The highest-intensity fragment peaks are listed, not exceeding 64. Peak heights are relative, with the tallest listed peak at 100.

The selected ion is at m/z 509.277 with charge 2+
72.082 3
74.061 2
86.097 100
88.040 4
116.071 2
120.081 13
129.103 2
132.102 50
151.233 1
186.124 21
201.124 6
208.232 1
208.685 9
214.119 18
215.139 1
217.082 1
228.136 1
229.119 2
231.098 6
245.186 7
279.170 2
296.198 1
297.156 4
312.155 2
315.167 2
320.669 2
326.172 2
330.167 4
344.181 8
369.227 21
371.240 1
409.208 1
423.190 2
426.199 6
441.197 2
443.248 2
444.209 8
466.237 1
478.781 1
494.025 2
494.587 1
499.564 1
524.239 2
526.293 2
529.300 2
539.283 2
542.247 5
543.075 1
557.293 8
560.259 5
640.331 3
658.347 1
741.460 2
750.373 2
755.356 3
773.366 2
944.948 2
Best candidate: NVTELTDLL
Posterior probability: 99%
Elemental formula: C44H76N10O17
Calculated monoisotopic mass: 1016.5390 Da
Backbone bonds with an ion: 7 of 8
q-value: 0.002
Order not fixed by the main ion series: N1-V2
Marked peaks:
72.082: imm(V)
74.061: imm(T)
86.097: imm(L/I)
88.040: imm(D)
132.102: y1
186.124: a2
201.124: int. VT
214.119: b2
215.139: int. LT
217.082: int. TD
229.119: int. DL
231.098: int. TE
245.186: y2
297.156: b3-H2O
312.155: int. VTE-H2O
315.167: b3
326.172: int. TEL-H2O
330.167: int. VTE
344.181: int. TEL
426.199: b4-H2O
443.248: y4-H2O
444.209: b4
529.300: a5
539.283: b5-H2O
557.293: b5
640.331: b6-H2O
658.347: b6
755.356: b7-H2O
773.366: b7

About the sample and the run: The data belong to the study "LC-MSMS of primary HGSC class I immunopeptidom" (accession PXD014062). Derived from Homo sapiens. Sample details: material: ovarian tumor tissue; clinical group: high-grade serous ovarian carcinoma; extract: MHC class I immunoprecipitated peptides (W6/32). The analysis was done without digesting the sample with a protease. Tandem mass spectra were obtained on Q Exactive HF.